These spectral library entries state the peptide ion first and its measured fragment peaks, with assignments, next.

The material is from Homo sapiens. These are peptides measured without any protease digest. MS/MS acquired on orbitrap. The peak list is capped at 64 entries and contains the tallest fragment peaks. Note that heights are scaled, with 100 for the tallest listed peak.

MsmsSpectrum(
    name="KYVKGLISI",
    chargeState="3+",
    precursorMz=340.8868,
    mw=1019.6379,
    masses=[72.080,84.082,84.202,86.097,120.081,129.102,132.102,136.076,143.118,155.118,171.113,173.081,173.128,201.123,218.458,219.134,228.134,247.145,275.140,292.165,314.857,322.713,331.226,345.223,359.029,366.230,373.224,384.299,386.241,391.234,408.770,412.293,422.772,483.369,485.312,533.348,561.343,628.348,646.434,663.386,689.438,741.430,748.476,757.499,758.460,774.524,776.468,861.554],
    heights=[4,27,1,100,2,15,17,2,3,2,1,3,6,1,2,5,2,1,2,1,1,1,2,1,6,3,1,2,1,4,1,2,2,2,1,1,2,2,3,1,3,2,10,7,2,13,7,6],
    annotation=["immonium V","immonium K-NH3","","immonium L/I","","","y(1)","immonium Y","internal-GL-CO","","internal-GL","","","y(2)-H2O","","y(2)","","","b(2)-NH3","b(2)","","","","b(6)(2+)","","","b(3)-H2O","","","b(3)","","internal-KGLI","","","","","","","","","b(6)","","","","","","",""]
)
Certainty: 0.99

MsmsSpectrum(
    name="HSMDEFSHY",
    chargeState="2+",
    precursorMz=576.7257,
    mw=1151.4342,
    masses=[84.045,84.082,86.097,93.045,110.072,120.081,129.103,132.102,136.076,138.066,152.083,156.077,165.055,165.115,179.094,180.078,182.082,185.093,197.104,201.124,207.088,217.995,219.135,225.099,245.078,279.135,280.167,298.177,301.131,308.119,319.142,326.210,355.070,356.142,372.166,376.163,388.165,406.174,413.241,453.158,471.166,545.264,553.240,558.301,567.727,568.223,582.205,600.210,682.291,719.288,729.266,747.277,788.307,797.317,798.291,806.311,816.298,834.311,928.364,943.370,971.384,989.398,1015.383,1152.469],
    heights=[1,8,8,2,100,3,12,1,7,3,1,3,1,2,2,1,3,2,5,3,2,1,2,16,1,1,1,2,2,1,13,2,3,1,1,1,1,5,6,1,2,1,1,1,2,2,1,4,2,2,2,4,1,1,4,3,11,9,3,2,3,2,7,5],
    annotation=["immonium E-H2O","","","","immonium H","immonium F","","","immonium Y","","","","","","","","y(1)","","a(2)","","b(2)-H2O","","","b(2)","internal-DE","","","","y(2)-H2O","","y(2)","","","b(3)","internal-FSH","","y(3)-H2O","y(3)","","b(4)-H2O","b(4)","","y(4)","","prec-H2O(2+)","","b(5)-H2O","b(5)","y(5)","a(6)","b(6)-H2O","b(6)","","y(6)","","","b(7)-H2O","b(7)","y(7)","a(8)","b(8)","","y(8)",""]
)
Certainty: 0.99

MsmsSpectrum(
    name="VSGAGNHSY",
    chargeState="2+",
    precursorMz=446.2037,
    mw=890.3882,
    masses=[70.066,72.082,73.048,74.061,84.082,86.097,91.058,101.072,102.055,102.158,110.072,111.092,120.081,129.066,129.103,136.076,145.061,149.046,159.113,165.055,167.056,168.056,169.097,182.082,187.108,197.165,204.049,218.527,223.064,223.107,223.167,225.099,226.044,226.119,227.176,244.130,342.018,343.998,359.028,360.029,388.162,406.173,409.196,430.087,437.191,449.079,467.811,479.199,496.227,506.212,507.201,524.224,577.239,593.240,611.251,648.278,670.266,687.294,688.274,705.296,757.286,774.322,792.330,1096.542],
    heights=[10,100,8,1,31,5,27,2,2,2,11,1,2,2,21,10,3,4,24,1,18,5,1,5,14,1,3,3,3,1,3,1,3,5,2,2,5,4,27,90,3,8,3,4,4,5,1,2,4,2,2,9,5,1,4,2,1,1,2,10,1,4,12,3],
    annotation=["","immonium V","","","","","","","","","immonium H","","","","","immonium Y","","","a(2)","","","","b(2)-H2O","y(1)","b(2)","","","","","","","","","b(3)-H2O","","b(3)","","","","","y(3)-H2O","y(3)","","","","","","","","","","","y(5)","","","y(6)","","y(7)-H2O","y(7)-NH3","y(7)","","y(8)-H2O","y(8)",""]
)
Certainty: 0.99